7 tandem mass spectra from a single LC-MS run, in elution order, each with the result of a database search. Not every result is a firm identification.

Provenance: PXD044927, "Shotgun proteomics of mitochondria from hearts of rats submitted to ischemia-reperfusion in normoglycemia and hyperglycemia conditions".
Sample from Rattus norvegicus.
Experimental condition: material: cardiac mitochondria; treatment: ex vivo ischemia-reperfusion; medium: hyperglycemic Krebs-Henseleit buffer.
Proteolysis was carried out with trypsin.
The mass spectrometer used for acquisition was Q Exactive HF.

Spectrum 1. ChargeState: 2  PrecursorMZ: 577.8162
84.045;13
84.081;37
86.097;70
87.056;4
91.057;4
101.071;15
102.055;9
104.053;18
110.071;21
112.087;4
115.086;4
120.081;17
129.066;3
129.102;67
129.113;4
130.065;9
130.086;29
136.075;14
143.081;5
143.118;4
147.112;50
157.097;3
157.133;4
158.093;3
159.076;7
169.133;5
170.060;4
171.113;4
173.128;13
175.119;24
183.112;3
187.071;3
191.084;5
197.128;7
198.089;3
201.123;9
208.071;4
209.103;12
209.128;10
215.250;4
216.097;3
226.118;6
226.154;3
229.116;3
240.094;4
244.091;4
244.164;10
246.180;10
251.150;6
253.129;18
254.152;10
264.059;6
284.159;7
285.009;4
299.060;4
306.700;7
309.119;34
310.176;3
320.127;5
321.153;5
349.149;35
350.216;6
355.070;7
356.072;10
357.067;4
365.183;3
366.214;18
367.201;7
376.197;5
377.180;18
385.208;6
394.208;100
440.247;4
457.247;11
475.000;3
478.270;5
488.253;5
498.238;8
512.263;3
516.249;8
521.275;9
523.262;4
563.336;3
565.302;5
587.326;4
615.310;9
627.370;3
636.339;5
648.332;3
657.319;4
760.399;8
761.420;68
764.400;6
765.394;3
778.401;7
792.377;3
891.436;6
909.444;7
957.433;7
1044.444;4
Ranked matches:
  KTFTTGMAAVK 55%
Peaks accounted for: y(1) 147.112, y(2) 246.180, y(8) 778.401, b(4) 478.270, b(6) 636.339, b(9) 909.444, y(1)-H2O 129.102, y(1)-NH3 130.086, y(8)-H2O 760.399, b(9)-H2O 891.436, K-NH3 immonium 84.081, M immonium 104.053, F immonium 120.081

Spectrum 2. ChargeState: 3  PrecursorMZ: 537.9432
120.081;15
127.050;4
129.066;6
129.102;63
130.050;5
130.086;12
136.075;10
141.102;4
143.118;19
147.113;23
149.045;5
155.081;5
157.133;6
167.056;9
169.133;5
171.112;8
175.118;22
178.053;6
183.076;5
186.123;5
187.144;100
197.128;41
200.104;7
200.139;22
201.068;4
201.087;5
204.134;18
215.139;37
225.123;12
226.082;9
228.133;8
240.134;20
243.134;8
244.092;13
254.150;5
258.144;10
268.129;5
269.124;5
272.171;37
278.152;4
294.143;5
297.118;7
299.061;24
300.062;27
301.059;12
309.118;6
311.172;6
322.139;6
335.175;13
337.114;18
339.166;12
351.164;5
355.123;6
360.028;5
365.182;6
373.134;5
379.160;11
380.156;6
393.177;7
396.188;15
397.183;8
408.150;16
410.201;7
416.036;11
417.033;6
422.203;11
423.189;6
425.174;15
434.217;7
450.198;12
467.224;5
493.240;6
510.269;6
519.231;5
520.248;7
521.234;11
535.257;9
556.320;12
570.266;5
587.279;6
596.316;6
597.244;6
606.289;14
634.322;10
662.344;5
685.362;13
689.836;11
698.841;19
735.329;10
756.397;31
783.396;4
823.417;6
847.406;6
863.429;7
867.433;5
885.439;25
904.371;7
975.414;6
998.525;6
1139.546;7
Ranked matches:
  TIEKFEKEAAEMGK picked at isotope +1 90%
Calculated mass: 1609.8022 Da; Bond coverage: 10 of 13
Peaks accounted for: y(1) 147.113, y(2) 204.134, y(3) 335.175, y(5) 535.257, y(5)^2 268.129, y(6) 606.289, y(7) 735.329, y(8) 863.429, y(10) 1139.546, y(10)^2 570.266, y(11)^2 634.322, y(12)^2 698.841, b(2) 215.139, y(1)-H2O 129.102, y(1)-NH3 130.086, y(2)-H2O 186.123, y(12)-H2O^2 689.836, b(2)-H2O 197.128, b(4)-NH3^2 228.133, a(2) 187.144, F immonium 120.081

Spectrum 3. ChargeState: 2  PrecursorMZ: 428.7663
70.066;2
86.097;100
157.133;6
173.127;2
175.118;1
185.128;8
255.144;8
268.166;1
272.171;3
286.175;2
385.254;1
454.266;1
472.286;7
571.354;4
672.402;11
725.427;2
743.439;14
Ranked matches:
  SALLSLPR 30%
  VTIASLPR 25%
The evidence is split between these peptides.
Peaks accounted for (top candidate): y(1) 175.118, y(2) 272.171, y(3) 385.254, b(5) 472.286, y(2)-NH3 255.144, b(5)-H2O 454.266, internal-AL-CO 157.133, internal-AL 185.128, P immonium 70.066, L/I immonium 86.097

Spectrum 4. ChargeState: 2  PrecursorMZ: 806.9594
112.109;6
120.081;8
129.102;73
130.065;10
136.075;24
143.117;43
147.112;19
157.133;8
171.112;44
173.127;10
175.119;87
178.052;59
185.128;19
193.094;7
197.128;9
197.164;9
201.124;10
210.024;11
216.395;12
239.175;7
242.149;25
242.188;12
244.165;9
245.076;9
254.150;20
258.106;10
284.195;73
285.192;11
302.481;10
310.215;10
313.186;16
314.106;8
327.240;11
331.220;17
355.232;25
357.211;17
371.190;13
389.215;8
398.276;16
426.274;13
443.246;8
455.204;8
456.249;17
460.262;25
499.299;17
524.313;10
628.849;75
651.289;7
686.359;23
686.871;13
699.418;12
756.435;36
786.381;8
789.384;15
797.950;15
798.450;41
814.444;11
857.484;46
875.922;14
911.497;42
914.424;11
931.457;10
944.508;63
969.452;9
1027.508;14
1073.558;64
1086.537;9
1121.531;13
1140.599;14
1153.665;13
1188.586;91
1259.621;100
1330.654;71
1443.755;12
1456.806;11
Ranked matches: no reliable match

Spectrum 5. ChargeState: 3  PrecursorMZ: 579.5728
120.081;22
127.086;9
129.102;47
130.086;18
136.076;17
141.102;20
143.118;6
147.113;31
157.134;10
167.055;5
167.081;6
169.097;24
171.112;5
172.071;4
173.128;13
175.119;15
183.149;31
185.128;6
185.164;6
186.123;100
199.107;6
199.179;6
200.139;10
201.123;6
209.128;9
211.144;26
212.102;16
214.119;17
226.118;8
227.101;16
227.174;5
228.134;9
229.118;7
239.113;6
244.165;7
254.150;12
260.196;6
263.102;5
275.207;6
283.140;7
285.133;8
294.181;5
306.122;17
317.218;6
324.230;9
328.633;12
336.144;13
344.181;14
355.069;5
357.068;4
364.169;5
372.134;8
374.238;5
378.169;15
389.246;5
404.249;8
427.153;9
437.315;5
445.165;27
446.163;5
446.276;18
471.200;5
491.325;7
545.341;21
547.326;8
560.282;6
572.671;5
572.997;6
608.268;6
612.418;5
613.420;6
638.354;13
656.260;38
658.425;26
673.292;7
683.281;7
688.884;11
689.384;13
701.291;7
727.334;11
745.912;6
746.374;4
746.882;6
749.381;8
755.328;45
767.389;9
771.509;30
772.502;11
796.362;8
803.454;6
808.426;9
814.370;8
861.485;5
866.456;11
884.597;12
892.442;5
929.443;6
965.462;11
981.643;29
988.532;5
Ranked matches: not identified

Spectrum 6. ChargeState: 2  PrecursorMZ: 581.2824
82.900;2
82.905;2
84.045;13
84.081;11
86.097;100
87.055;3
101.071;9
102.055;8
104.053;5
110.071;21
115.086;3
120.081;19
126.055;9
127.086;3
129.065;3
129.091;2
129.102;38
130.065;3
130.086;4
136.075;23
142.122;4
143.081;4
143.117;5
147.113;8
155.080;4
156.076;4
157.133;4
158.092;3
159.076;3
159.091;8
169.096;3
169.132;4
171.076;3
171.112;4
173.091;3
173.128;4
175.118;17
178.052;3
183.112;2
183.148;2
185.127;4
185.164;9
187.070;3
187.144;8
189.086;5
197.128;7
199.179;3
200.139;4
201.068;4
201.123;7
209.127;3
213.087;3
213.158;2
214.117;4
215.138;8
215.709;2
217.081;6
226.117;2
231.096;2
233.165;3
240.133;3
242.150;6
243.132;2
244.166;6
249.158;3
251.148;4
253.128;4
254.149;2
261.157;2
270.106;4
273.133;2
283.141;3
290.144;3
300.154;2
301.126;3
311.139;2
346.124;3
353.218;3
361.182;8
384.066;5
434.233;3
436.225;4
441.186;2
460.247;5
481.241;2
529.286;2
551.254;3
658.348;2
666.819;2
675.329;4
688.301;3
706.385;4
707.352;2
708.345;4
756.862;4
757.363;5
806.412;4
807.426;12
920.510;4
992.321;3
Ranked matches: no reliable match

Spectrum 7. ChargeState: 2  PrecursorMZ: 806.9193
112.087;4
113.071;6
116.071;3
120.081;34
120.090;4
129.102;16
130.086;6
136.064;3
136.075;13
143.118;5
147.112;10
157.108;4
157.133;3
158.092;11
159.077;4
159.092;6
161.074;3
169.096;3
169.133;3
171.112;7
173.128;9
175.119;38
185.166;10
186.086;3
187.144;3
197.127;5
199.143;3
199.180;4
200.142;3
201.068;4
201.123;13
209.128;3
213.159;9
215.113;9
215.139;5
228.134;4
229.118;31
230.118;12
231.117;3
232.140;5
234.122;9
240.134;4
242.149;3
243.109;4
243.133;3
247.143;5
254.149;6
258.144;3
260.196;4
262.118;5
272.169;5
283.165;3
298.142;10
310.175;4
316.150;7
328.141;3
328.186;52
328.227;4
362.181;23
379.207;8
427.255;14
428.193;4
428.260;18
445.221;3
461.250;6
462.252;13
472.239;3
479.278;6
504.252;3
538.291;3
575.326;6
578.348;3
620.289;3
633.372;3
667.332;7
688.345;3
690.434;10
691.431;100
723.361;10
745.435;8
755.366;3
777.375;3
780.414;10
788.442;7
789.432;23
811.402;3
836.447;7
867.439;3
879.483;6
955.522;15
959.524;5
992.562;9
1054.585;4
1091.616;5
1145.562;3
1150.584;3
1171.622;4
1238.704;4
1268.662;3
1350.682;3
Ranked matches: no peptide assigned